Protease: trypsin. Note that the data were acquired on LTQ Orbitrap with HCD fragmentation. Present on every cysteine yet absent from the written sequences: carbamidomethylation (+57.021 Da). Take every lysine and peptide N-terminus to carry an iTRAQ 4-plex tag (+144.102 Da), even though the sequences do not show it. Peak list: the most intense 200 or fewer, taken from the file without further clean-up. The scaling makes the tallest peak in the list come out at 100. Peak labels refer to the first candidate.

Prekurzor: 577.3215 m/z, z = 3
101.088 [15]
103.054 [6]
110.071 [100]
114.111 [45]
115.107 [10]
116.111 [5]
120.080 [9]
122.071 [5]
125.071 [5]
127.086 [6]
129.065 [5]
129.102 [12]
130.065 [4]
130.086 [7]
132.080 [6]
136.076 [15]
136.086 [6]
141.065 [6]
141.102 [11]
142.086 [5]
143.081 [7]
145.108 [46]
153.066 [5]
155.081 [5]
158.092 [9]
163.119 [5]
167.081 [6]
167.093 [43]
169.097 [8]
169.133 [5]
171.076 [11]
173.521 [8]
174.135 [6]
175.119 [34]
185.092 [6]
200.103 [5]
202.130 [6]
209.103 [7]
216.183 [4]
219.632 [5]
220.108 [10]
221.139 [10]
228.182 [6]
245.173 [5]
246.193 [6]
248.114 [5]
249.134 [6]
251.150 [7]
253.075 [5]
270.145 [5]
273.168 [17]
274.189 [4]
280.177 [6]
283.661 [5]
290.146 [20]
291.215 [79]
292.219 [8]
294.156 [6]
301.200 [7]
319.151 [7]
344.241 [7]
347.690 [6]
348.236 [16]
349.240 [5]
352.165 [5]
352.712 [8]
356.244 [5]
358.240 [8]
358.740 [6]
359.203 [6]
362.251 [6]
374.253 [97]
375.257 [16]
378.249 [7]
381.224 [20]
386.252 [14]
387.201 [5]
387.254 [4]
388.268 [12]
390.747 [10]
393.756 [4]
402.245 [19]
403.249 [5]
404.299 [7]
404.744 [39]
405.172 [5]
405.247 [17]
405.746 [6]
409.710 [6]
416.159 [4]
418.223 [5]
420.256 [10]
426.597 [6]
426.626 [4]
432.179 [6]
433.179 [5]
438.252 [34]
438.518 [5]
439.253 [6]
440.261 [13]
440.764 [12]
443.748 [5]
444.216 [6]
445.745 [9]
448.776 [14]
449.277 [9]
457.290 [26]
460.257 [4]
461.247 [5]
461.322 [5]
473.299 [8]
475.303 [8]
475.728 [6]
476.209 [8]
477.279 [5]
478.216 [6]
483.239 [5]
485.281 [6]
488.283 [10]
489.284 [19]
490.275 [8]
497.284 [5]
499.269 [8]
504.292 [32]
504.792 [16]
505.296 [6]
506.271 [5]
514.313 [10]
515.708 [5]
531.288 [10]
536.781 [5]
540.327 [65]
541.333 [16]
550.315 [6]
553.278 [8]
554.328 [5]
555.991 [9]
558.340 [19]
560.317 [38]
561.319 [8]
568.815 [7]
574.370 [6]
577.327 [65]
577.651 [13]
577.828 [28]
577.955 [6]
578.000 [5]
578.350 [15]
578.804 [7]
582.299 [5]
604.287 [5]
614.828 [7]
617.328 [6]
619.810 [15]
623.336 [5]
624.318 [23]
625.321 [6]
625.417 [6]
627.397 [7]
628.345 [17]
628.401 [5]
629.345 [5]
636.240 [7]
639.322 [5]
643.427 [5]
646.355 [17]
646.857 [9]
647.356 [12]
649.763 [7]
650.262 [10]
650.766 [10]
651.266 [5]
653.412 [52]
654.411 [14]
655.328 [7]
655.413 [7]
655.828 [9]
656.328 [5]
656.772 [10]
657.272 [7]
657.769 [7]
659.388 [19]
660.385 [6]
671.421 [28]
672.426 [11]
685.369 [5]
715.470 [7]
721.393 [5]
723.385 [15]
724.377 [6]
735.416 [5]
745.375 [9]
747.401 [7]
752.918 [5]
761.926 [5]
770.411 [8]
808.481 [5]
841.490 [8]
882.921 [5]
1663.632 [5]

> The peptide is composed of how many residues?
It has 13 residues.

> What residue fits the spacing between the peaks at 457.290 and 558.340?
Gap of 101.050 observed, consistent with residue mass 101.048 for threonine (T).

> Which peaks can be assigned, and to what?
291.215 y1, 438.252 y2, 219.632 y2(2+), 553.278 y3, 624.318 y4, 723.385 y5, 273.168 b1, 386.252 b2, 457.290 b3, 558.340 b4, 671.421 b5, 808.481 b6, 404.744 b6(2+), 440.261 b7(2+), 504.292 b8(2+), 274.189 y1-NH3, 374.253 y2-CH4SO, 560.317 y4-CH4SO, 659.388 y5-CH4SO, 540.327 b4-H2O, 653.412 b5-H2O, 245.173 a1, 643.427 a5, 555.991 prec-CH4SO(3+), 577.327 prec(3+), 433.179 int(VADM[Oxidation]), 110.071 Imm-H, 145.108 cleaved tag, 114.111 reporter ion, 115.107 reporter ion, 116.111 reporter ion, 292.219 y1 iso1, 375.257 y2-CH4SO iso1, 387.254 b2 iso1, 405.247 b6(2+) iso1, 405.746 b6(2+) iso2, 439.253 y2 iso1, 440.764 b7(2+) iso1, 504.792 b8(2+) iso1, 505.296 b8(2+) iso2, 541.333 b4-H2O iso1, 561.319 y4-CH4SO iso1, 625.321 y4 iso1, 654.411 b5-H2O iso1, 655.413 b5-H2O iso2, 672.426 b5 iso1

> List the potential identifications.
QIATLHAQVADM[Oxidation]K (0.99)